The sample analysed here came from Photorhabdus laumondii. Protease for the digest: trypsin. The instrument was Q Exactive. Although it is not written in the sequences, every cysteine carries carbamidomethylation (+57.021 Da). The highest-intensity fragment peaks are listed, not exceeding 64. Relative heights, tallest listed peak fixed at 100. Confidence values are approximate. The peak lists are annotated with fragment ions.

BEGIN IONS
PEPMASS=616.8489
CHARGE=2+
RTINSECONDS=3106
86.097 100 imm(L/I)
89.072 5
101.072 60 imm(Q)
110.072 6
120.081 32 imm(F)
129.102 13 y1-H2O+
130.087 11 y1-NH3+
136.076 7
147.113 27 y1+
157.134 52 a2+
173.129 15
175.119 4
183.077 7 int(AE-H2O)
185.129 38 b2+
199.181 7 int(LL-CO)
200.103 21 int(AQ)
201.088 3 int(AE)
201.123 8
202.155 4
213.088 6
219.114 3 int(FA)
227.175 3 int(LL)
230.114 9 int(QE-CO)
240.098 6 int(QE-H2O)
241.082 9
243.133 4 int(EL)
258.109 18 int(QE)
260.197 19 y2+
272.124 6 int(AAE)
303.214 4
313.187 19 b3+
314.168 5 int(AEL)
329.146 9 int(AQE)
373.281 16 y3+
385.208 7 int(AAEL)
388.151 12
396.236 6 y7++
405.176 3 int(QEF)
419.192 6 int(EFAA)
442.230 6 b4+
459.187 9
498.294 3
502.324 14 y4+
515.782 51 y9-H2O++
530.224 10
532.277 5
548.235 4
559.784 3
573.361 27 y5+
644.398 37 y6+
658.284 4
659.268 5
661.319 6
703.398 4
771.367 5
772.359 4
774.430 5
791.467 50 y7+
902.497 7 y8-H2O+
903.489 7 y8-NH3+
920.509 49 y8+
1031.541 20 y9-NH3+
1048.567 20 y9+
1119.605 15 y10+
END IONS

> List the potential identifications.
LAQEFAAELLK (near certain)

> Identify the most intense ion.
For m/z 86.097, the assignment is imm(L/I): the immonium ion of leucine or isoleucine.